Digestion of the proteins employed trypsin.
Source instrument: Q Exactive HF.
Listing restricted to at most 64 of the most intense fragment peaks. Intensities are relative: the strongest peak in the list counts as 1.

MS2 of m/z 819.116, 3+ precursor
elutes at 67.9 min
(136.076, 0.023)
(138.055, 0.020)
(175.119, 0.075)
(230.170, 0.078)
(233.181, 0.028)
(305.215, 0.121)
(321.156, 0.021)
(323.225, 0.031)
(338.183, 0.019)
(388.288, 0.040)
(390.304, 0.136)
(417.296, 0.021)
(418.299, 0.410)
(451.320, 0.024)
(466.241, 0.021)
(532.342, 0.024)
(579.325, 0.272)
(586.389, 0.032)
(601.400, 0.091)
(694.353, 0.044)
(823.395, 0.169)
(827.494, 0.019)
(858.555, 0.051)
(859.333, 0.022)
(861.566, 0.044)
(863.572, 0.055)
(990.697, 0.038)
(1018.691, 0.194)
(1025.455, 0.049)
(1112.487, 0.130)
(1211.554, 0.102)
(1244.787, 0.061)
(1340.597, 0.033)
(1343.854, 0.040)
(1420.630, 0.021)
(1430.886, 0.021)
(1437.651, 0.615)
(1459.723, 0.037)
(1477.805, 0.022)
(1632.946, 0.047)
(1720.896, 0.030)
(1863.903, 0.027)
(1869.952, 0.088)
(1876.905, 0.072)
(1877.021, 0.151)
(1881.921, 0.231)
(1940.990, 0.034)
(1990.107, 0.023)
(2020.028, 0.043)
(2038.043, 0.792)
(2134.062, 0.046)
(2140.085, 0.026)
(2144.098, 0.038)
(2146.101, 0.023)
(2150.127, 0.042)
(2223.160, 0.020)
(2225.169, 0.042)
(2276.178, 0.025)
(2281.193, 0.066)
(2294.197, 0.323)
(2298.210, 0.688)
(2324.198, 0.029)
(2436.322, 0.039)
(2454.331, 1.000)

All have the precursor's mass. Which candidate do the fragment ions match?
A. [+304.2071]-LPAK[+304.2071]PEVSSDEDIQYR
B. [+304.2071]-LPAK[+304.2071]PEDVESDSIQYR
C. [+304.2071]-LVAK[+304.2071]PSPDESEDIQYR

A

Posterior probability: 0.99
Peak annotations: 136.08 is Imm-Y, 175.12 is y1, 305.22 is whole tag, 321.16 is y2-NH3, 338.18 is y2, 390.30 is a1, 418.30 is b1, 466.24 is y3, 579.33 is y4, 586.39 is b3, 601.40 is PAK[+304.2071] internal, 694.35 is y5, 823.40 is y6, 827.49 is PAK[+304.2071]PE internal, 990.70 is a4, 1018.69 is b4, 1025.46 is y8, 1112.49 is y9, 1211.55 is y10, 1244.79 is b6, 1340.60 is y11, 1343.85 is b7, 1420.63 is y12-NH3, 1430.89 is b8, 1437.65 is y12, 1632.95 is b10, 1869.95 is y13, 1877.02 is b12, 1940.99 is y14, 1990.11 is b13, 2020.03 is y15-H2O, 2038.04 is y15